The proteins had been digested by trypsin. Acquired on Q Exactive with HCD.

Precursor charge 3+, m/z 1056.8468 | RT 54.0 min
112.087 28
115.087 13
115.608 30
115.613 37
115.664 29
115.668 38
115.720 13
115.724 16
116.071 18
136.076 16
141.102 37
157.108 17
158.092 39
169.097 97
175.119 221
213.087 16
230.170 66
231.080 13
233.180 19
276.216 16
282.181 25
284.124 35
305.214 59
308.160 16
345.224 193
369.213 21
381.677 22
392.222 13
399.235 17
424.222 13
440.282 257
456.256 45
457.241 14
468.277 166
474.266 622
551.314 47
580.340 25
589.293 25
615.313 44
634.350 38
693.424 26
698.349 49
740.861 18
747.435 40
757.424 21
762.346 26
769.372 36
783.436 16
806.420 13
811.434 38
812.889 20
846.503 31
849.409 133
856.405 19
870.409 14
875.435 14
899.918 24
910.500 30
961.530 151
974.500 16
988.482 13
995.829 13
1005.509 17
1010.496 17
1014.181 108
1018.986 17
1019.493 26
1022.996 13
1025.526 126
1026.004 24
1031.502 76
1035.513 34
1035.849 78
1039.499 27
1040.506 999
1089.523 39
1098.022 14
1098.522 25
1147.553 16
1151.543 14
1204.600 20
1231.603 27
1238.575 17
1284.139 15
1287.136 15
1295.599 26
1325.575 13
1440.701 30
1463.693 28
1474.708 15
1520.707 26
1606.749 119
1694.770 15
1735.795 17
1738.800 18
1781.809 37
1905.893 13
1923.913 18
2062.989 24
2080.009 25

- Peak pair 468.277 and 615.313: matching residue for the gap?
  The gap comes to 147.036. The residue that fits is methionine (M) with oxidation, residue mass 147.035.

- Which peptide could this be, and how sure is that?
  [TMTpro]-YM[Oxidation]M[Oxidation]IVDPAISSSGPAGSYRPYDEGLR
ID confidence: high

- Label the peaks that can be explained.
  m/z 1040.506: y20++
m/z 474.266: y4
m/z 440.282: a1
m/z 175.119: y1
m/z 345.224: y3
m/z 468.277: b1
m/z 849.409: y7
m/z 1025.526: b6-CH4SO
m/z 1606.749: y15-H2O
m/z 169.097: int PA
m/z 1035.849: precursor-CH4SO+++ 13C
m/z 1031.502: y20-H2O++
m/z 305.214: tag ion
m/z 698.349: b3-CH4SO
m/z 551.314: b2-CH4SO
m/z 456.256: y4-H2O
m/z 615.313: b2
m/z 1089.523: b6
m/z 158.092: y1-NH3
m/z 811.434: b4-CH4SO
m/z 141.102: int PA-CO
m/z 1781.809: y17-NH3
m/z 769.372: y14++
m/z 284.124: int DPA
m/z 1035.513: precursor-CH4SO+++
m/z 910.500: b5-CH4SO
m/z 112.087: imm R-NH3
m/z 1463.693: y13-NH3
m/z 1520.707: y14-NH3
m/z 762.346: b3
m/z 1295.599: y11-NH3
m/z 282.181: int PAI
m/z 589.293: y5
m/z 1098.522: y21++ 13C
m/z 2080.009: y20
m/z 2062.989: y20-NH3
m/z 899.918: y17++
m/z 369.213: int PAIS
m/z 812.889: y15++
m/z 856.405: y16++
m/z 740.861: y13++
m/z 1238.575: y10-NH3
m/z 157.108: y1-H2O
m/z 1005.509: y8
m/z 136.076: imm Y
m/z 1147.553: y22++
m/z 213.087: int DP
m/z 974.500: b5
m/z 1694.770: y16-NH3
m/z 1098.022: y21++
m/z 875.435: b4
m/z 457.241: y4-NH3
m/z 1151.543: y9-NH3
m/z 988.482: y8-NH3

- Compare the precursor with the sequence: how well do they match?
  Expected m/z 1056.8482; deviation -1.3 ppm.

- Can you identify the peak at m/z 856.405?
  The peak at m/z 856.405 is y16++: the last 16 residues (SSGPAGSYRPYDEGLR), charge 2+.

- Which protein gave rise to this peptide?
  Lysosomal alpha-glucosidase (GAA, P10253), residues 438 to 463.